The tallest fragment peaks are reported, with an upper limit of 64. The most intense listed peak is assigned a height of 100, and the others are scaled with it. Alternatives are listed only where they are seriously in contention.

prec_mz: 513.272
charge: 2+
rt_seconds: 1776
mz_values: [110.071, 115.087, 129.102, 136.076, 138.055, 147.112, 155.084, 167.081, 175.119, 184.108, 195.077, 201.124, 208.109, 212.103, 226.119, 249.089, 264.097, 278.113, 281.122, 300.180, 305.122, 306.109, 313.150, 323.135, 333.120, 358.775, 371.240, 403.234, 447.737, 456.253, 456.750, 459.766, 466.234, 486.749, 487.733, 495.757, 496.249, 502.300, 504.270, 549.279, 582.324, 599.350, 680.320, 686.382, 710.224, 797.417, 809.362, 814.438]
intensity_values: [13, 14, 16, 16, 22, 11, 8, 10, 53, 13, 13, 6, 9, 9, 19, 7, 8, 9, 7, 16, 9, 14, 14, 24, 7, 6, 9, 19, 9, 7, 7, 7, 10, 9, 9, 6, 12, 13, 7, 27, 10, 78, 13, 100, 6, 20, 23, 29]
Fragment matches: 175.119 = y1 +R, 403.234 = y3 +LD, 502.300 = y4 +V, 599.350 = y5 +P, 300.180 = y5^2, 686.382 = y6 +S, 814.438 = y7 +Q, 456.253 = y8^2 +P, 212.103 = b2 +NP, 582.324 = y5-NH3, 797.417 = y7-NH3, 447.737 = y8-NH3^2, 195.077 = b2-NH3, 323.135 = b3-NH3, 184.108 = a2, 504.270 = precursor-H2O^2, 226.119 = int. PQ, 313.150 = int. PQS
Likeliest peptide: NPQSPVLDR
Chance of being right: 0.99
Runners-up: none
Share of listed intensity explained: 58%; From protein: Glutamate/aspartate transport protein (ABC superfamily, peri_bind) high affinity periplasmic solute-binding protein (gltI, Q1LEI1); Taxon: Cupriavidus metallidurans; Measured neutral mass: 1024.529 Da; Cleavage: one end was not made by the enzyme

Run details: Sample origin: Cupriavidus metallidurans CH34. Cupriavidus metallidurans CH34 and its plasmid-free derivative AE104 were challenged with a toxic metal mix or starved of metals with EDTA and compared with untreated controls. Label-free bottom-up proteomics measured the proteome changes after 3 hours (1.5 cell duplications), in soluble and membrane fractions. Experimental condition: medium: Tris-buffered mineral salt medium with sodium gluconate. The proteins had been digested by trypsin. Acquired on Orbitrap Exploris 480 with HCD.